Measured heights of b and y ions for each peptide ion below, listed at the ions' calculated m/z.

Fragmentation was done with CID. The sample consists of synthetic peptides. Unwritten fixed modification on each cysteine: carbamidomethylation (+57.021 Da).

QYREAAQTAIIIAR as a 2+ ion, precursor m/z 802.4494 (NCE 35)
246.156|14 "y_2";359.240|11 "y_3";424.206|6 "b_7^2";443.279|3 "y_8^2";448.230|28 "b_3";
472.324|31 "y_4";474.730|11 "b_8^2";478.798|3 "y_9^2";510.249|31 "b_9^2";514.317|6 "y_10^2";
566.791|33 "b_10^2";577.273|17 "b_4";585.408|19 "y_5";623.333|22 "b_11^2";648.310|19 "b_5";
656.445|56 "y_6";679.875|8 "b_12^2";715.394|6 "b_13^2";719.347|8 "b_6";738.420|69 "y_13^2";
757.493|47 "y_7";847.406|17 "b_7";885.552|44 "y_8";948.453|8 "b_8";956.589|58 "y_9";
1019.490|28 "b_9";1027.626|86 "y_10";1132.575|44 "b_10";1156.668|100 "y_11";1245.659|39 "b_11";
1358.743|17 "b_12";1429.780|53 "b_13"

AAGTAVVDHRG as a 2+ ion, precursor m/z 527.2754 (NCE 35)
200.103|2 "b_3";232.140|4 "y_2";301.151|11 "b_4";369.199|71 "y_3";372.188|17 "b_5";
377.204|7 "y_7^2";427.728|22 "y_8^2";456.238|100 "y_9^2";471.256|29 "b_6";484.226|53 "y_4";
489.759|60 "b_10^2";491.757|28 "y_10^2";570.325|10 "b_7";583.295|95 "y_5";682.363|92 "y_6";
685.352|14 "b_8";753.400|61 "y_7";822.410|7 "b_9";911.469|14 "y_9"

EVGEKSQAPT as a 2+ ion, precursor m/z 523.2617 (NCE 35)
217.118|100 "y_2";229.118|12 "b_2";286.140|3 "b_3";288.155|18 "y_3";409.206|20 "y_8^2";
415.182|21 "b_4";416.214|27 "y_4";458.740|6 "y_9^2";463.733|8 "b_9^2";503.246|12 "y_5";
543.277|2 "b_5";630.309|3 "b_6";631.341|68 "y_6";758.368|11 "b_7";760.384|3 "y_7";
817.405|62 "y_8";829.405|67 "b_8"

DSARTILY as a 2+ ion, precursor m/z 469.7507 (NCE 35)
182.081|57 "y_1";203.066|2 "b_2";295.165|30 "y_2";322.672|2 "b_6^2";379.214|26 "b_7^2";
412.237|1 "y_7^2";430.204|3 "b_4";509.297|2 "y_4";531.252|2 "b_5";644.336|43 "b_6";
665.398|3 "y_5";736.435|5 "y_6";757.420|100 "b_7"